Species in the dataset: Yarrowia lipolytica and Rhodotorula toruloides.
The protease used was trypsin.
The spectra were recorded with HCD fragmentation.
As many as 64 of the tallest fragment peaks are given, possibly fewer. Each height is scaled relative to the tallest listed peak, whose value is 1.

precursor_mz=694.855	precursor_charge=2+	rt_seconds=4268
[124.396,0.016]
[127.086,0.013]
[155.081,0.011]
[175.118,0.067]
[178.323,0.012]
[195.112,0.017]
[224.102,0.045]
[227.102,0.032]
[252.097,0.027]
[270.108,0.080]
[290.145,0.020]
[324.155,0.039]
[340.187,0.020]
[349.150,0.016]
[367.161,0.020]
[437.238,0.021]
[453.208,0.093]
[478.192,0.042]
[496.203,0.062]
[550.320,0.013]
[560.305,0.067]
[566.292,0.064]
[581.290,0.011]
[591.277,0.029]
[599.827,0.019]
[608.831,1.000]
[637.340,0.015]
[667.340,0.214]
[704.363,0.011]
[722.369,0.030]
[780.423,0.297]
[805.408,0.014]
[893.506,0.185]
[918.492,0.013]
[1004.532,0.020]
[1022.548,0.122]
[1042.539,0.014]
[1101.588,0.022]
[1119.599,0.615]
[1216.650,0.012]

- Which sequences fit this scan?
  {"DGPPEILTIYDR": 0.99}

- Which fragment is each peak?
  175.118: y1 | 290.145: y2 | 453.208: y3 | 566.292: y4 | 667.340: y5 | 780.423: y6 | 893.506: y7 | 1022.548: y8 | 1119.599: y9 | 560.305: y9^2 | 1216.650: y10 | 608.831: y10^2 | 637.340: y11^2 | 270.108: b3 | 367.161: b4 | 496.203: b5 | 722.369: b7 | 1004.532: y8-H2O | 1101.588: y9-H2O | 599.827: y10-H2O^2 | 252.097: b3-H2O | 349.150: b4-H2O | 478.192: b5-H2O | 591.277: b6-H2O | 704.363: b7-H2O | 805.408: b8-H2O | 918.492: b9-H2O | 127.086: int GP-CO | 155.081: int GP | 195.112: int PP | 227.102: int PE | 324.155: int PPE | 340.187: int PEI | 437.238: int PPEI | 550.320: int PPEIL

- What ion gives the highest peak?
  m/z 608.831 is due to y10^2, that is, the last 10 residues (PPEILTIYDR), charge 2+.

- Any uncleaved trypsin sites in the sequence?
  No.

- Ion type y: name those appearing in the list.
  y1, y2, y3, y4, y5, y6, y7, y8, y9, y10 and y11.

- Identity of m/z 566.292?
  The signal at m/z 566.292 is annotated y4: the last 4 residues (IYDR), charge 1+.